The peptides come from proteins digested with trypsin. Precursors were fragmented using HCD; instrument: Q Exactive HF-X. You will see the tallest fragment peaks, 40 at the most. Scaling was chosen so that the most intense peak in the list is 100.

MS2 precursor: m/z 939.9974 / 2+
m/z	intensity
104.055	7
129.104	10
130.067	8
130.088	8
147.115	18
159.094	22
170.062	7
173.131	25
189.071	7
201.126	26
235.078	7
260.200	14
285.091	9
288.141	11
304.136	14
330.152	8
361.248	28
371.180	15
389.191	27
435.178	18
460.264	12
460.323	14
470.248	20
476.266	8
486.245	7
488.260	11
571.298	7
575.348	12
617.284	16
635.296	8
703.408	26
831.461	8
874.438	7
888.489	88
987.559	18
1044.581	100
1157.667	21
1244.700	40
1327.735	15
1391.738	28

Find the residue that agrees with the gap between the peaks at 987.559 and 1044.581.
The match is glycine (G): gap 57.022, residue mass 57.021.

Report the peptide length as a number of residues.
Residues: 19.

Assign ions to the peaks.
147.115: y1 +K, 260.200: y2 +I, 361.248: y3 +T, 460.323: y4 +V, 575.348: y5 +D, 703.408: y7 +GA, 831.461: y8 +Q, 888.489: y9 +G, 987.559: y10 +V, 1044.581: y11 +G, 1157.667: y12 +L, 1244.700: y13 +S, 1391.738: y14 +M(ox), 201.126: b2 +SI, 389.191: b4 +MG, 488.260: b5 +V, 635.296: b6 +M(ox), 129.104: y1-H2O, 130.088: y1-NH3, 1327.735: y14-CH4SO, 371.180: b4-H2O, 470.248: b5-H2O, 571.298: b6-CH4SO, 617.284: b6-H2O, 173.131: a2, 460.264: a5, 189.071: internal MG, 235.078: internal M(ox)S, 288.141: internal MGV, 304.136: internal GVM(ox), 435.178: internal MGVM(ox), 104.055: imm(M)

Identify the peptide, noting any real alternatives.
SIMGVM(ox)SLGVGQGADVTIK - 0.99

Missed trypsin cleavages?
No missed sites.

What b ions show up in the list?
b2, b4, b5 and b6.